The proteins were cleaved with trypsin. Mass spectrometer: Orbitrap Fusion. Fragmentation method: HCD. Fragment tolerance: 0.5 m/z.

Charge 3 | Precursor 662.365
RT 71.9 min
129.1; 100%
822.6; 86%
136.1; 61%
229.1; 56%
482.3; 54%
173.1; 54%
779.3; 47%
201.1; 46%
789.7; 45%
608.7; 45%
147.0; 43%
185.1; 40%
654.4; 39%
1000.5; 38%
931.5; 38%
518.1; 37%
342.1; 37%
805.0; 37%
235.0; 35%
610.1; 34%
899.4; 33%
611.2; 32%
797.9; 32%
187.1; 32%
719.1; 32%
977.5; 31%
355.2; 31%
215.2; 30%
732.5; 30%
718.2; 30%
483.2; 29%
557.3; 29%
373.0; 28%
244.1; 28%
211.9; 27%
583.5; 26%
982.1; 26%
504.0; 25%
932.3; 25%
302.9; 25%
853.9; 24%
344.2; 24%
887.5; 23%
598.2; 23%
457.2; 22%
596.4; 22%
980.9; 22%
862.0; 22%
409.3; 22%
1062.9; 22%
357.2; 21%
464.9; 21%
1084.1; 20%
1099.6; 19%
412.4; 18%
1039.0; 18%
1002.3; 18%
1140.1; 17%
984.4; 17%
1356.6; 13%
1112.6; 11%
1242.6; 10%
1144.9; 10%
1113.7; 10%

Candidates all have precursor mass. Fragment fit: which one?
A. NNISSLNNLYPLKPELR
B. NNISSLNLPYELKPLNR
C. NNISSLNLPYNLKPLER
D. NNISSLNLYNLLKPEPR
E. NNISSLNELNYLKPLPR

Choose E, NNISSLNELNYLKPLPR. Matched fragment ions of the b and y series: 6 for A, 6 for B, 6 for C, 8 for D and 13 for E.

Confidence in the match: very strong
Fragment assignments: 136.1 [Imm-Y], 201.1 [a2], 211.9 [b2-17], 229.1 [b2], 342.1 [b3], 482.3 [y4], 557.3 [y9^2], 779.3 [y13^2], 822.6 [y14^2], 1000.5 [y8], 1099.6 [b10], 1242.6 [y10], 1356.6 [y11]